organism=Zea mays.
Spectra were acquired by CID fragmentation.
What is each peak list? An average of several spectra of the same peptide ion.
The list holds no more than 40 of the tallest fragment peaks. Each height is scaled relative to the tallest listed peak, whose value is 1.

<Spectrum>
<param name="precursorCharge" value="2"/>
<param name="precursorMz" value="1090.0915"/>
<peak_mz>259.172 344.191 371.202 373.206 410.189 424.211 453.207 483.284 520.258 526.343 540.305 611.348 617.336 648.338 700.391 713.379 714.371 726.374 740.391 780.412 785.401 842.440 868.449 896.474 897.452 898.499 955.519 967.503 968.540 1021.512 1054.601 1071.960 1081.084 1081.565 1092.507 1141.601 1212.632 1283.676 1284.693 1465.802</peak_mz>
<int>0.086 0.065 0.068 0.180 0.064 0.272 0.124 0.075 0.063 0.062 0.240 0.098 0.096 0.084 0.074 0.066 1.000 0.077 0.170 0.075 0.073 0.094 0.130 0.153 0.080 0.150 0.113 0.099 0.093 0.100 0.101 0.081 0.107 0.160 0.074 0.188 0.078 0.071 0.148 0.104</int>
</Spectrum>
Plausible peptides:
* QLQAVAEGVAASVLQPPFPEK - very strong
Monoisotopic mass: 2178.1685 Da
Assignments:
y6	714.371
b4-NH3	424.211
b5	540.305
y10	1141.601
y3	373.206
b7	740.391
p-NH3²⁺	1081.565
b9	896.474
y8	955.519
p-H2O²⁺	1081.084
b15	1465.802
y9	1054.601
b11-NH3	1021.512
b10	967.503
b6	611.348
y5	617.336
y7	842.440
y11	1212.632
b8-NH3	780.412
y12	1283.676
y4	520.258